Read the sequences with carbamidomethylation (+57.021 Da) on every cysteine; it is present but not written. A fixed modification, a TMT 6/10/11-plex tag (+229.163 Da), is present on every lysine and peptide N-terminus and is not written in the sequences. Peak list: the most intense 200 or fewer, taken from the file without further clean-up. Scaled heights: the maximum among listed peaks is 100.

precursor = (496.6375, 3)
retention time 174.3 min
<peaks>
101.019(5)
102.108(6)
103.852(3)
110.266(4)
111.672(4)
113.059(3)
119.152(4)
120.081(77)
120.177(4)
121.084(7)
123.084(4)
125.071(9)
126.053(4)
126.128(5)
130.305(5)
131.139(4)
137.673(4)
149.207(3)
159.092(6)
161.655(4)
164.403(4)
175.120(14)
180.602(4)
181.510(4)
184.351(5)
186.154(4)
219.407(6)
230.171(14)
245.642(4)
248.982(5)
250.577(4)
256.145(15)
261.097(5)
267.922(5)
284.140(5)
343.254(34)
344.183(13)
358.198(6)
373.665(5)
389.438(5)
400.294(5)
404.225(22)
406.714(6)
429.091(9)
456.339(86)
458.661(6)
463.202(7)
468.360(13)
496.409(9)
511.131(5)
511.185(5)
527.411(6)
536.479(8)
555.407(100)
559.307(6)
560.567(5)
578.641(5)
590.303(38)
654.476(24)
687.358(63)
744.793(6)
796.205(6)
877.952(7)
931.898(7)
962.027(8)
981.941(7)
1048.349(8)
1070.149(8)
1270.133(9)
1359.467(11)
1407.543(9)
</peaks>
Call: LLVVFPWTQR
Probability correct: 0.99
Modifications: only the fixed ones | Chemical formula: C70[13C]4H115N16[15N]O15 | Calculated monoisotopic mass: 1486.8863 Da | Precursor mass error: +2.9 ppm | Share of listed intensity explained: 63% | Bond coverage: 8 of 9 | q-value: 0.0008 | From protein: Hemoglobin subunit epsilon 1 (A0A3Q2D152) | Location: 32-41 | Organism: Cyprinodon variegatus | Observed mass: 1486.891 Da | Residues the ladder does not order: T8-Q9
Peak annotations: 175.12 -> y(1); 404.23 -> y(3); 590.30 -> y(4); 687.36 -> y(5); 344.18 -> y(5) 2+; 343.25 -> b(1); 456.34 -> b(2); 555.41 -> b(3); 654.48 -> b(4); 527.41 -> a(3); 256.15 -> PW-CO internal; 284.14 -> PW internal; 120.08 -> immonium F; 159.09 -> immonium W; 230.17 -> cleaved tag; 126.13 -> tag reporter; 131.14 -> tag reporter; 121.08 -> immonium F 13C

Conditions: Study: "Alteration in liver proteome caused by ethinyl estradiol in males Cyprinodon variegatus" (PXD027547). Sample source (organism): Cyprinodon variegatus. Sample details: run type: fraction series; material: liver; sex: male; TMT mix: 5 ethinyl estradiol 100 ng/L pools and 5 solvent control (DMSO) pools; time: 7 days exposure. Digested with trypsin. MS used: LTQ Orbitrap Elite.